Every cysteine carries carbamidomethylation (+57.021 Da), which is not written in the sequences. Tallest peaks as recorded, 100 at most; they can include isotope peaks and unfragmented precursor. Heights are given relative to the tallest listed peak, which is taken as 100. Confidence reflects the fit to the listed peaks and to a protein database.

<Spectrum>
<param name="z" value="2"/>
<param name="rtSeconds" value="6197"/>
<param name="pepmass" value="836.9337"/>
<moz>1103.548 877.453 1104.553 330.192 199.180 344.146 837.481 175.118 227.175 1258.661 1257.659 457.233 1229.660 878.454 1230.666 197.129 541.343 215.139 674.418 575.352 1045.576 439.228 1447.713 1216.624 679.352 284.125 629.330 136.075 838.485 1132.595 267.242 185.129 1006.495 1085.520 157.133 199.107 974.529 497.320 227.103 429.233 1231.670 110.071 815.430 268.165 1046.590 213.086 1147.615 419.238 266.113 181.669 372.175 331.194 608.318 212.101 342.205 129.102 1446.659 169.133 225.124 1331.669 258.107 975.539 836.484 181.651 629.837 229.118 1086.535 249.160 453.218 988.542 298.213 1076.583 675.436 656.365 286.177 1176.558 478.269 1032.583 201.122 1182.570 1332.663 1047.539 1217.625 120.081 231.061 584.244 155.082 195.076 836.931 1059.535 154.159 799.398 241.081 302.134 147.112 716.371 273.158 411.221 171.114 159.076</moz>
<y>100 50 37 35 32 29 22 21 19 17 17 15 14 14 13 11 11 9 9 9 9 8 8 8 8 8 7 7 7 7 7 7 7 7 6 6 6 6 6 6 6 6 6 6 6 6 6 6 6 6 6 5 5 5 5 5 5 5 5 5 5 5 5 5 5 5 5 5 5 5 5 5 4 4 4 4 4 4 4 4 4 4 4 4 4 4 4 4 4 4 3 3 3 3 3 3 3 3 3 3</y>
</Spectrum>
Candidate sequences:
* ILDDLPEPTASAAFGR, probability 99%
Modified residues: none
Molecular formula: C74H117N19O25
Precursor mass error: +3.6 ppm
From protein: Uncharacterized protein Rv2715 (Rv2715, P9WNH3)
Protein's organism: Mycobacterium tuberculosis
Precursor neutral mass: 1671.853 Da
Order taken from the database: P8-T9, S11-G15
Matched peaks: imm F (120.081) | y1 (175.118) | a2 (199.180) | b2 (227.175) | b3 (342.205) | LDD internal (344.146) | a4 (429.233) | y9++ (439.228) | b4 (457.233) | y6 (608.318) | y7 (679.352) | precursor++ (836.931) | y9 (877.453) | y9 isotope (878.454) | y10 (1006.495) | b10-H2O (1047.539) | y11-H2O (1085.520) | y11 (1103.548) | y11 isotope (1104.553) | y12 (1216.624) | y12 isotope (1217.625) | y13 (1331.669) | y13 isotope (1332.663) | y14 (1446.659)

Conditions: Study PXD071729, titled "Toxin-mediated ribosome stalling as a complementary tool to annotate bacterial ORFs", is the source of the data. The sample analysed here came from Mycobacterium tuberculosis H37Rv. Digestion enzyme: trypsin. The peptides were measured on Orbitrap Eclipse.